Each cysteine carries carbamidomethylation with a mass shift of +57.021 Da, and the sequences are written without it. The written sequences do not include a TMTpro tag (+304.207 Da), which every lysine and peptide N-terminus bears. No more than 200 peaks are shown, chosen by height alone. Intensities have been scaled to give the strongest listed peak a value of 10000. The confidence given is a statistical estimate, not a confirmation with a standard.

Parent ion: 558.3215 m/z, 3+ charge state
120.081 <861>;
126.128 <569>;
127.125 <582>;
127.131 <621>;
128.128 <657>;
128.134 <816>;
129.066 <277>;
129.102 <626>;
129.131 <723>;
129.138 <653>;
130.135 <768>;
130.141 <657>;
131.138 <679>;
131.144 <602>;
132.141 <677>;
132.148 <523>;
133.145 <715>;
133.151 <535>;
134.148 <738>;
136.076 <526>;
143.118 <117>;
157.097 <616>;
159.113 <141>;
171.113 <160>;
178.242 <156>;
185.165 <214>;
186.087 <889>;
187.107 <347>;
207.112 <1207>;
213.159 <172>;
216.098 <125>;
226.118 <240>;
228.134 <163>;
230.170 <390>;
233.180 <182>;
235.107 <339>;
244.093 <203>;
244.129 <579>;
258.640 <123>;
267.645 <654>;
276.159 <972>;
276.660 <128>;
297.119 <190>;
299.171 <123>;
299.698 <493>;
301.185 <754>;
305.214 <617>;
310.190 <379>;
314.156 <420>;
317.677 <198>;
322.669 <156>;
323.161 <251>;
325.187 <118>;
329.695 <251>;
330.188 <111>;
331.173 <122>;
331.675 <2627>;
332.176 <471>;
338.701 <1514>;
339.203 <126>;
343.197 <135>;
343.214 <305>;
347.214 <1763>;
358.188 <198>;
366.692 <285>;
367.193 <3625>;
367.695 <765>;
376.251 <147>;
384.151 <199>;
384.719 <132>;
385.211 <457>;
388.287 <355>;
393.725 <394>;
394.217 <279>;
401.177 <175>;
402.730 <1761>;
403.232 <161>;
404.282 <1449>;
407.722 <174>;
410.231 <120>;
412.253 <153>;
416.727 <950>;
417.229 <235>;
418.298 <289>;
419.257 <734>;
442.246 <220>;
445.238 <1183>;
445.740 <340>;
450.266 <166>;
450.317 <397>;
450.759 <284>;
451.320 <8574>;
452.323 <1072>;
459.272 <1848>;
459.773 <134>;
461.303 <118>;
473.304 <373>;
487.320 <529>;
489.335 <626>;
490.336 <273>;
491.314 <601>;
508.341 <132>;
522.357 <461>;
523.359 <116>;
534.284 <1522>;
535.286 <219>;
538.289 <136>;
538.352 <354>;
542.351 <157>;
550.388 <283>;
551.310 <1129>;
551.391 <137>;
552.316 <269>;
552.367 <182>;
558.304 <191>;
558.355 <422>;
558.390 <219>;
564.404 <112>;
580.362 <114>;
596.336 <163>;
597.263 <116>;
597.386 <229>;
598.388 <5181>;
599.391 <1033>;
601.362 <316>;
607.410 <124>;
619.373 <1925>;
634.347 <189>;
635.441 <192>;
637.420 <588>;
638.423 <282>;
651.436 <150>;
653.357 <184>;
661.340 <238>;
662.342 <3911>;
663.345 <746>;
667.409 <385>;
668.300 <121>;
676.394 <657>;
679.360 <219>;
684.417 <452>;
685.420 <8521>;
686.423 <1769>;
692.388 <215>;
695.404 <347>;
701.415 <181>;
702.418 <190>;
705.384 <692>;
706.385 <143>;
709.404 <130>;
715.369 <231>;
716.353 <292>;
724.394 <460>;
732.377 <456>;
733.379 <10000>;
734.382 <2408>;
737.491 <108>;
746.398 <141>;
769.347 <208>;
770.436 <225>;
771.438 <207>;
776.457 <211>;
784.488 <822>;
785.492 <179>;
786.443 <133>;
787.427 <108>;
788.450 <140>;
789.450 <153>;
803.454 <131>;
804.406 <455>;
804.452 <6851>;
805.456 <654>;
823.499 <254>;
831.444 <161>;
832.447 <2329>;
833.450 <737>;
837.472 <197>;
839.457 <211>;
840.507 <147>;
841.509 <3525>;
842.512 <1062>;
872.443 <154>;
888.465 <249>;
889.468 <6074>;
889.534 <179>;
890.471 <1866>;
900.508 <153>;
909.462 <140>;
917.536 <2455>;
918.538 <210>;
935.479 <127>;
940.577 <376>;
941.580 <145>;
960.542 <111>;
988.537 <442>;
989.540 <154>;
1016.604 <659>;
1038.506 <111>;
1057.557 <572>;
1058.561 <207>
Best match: NDQAVGVSFK
Match confidence: 99%
Other contenders: none
Theoretical neutral mass: 1671.9441 Da
Precursor mass error: -0.9 ppm
Matched intensity: 64%
Protein: Synemin (SYNM, O15061)
Location: 1497-1506
Labelled peaks: immonium F at 120.08, reporter ion at 126.13, reporter ion at 127.13, reporter ion at 127.13, reporter ion at 128.13, reporter ion at 128.13, int VG-CO at 129.10, reporter ion at 129.13, reporter ion at 129.14, reporter ion at 130.14, reporter ion at 130.14, reporter ion at 131.14, reporter ion at 131.14, reporter ion at 132.14, reporter ion at 132.15, reporter ion at 133.15, reporter ion at 133.15, reporter ion at 134.15, int AV-CO at 143.12, int VG at 157.10, int VS-CO at 159.11, int AV at 171.11, int VS at 187.11, int SF-CO at 207.11, int DQ-CO at 216.10, int GVS-H2O at 226.12, int AVG at 228.13, int SF at 235.11, int DQ at 244.09, int GVS at 244.13, int QAV at 299.17, y2++ at 299.70, intact tag at 305.21, int VGVS at 343.20, y3++ at 343.21, y5-H2O++ at 412.25, b1 at 419.26, y1 at 451.32, y1 13C at 452.32, b2 at 534.28, b2 13C at 535.29, y2 at 598.39, y2 13C at 599.39, a3 at 634.35, b3 at 662.34, b3 13C at 663.35, y3-H2O at 667.41, y3 at 685.42, y3 13C at 686.42, a4 at 705.38, a4 13C at 706.39, b4-H2O at 715.37, b4-NH3 at 716.35, b4 at 733.38, b4 13C at 734.38, y4 at 784.49, y4 13C at 785.49, a5 at 804.45, a5 13C at 805.46, y5-H2O at 823.50, b5 at 832.45, b5 13C at 833.45, y5 at 841.51, y5 13C at 842.51, b6-NH3 at 872.44, b6 at 889.47, b6 13C at 890.47, y6 at 940.58, y6 13C at 941.58, a7 at 960.54, b7 at 988.54, b7 13C at 989.54, b8-H2O at 1057.56, b8-H2O 13C at 1058.56

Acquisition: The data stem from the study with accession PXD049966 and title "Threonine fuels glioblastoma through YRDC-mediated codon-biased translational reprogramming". Material from Homo sapiens was analysed. Peptides were produced with trypsin as the protease. Mass spectrometer: Orbitrap Fusion Lumos. Fragmentation method: HCD.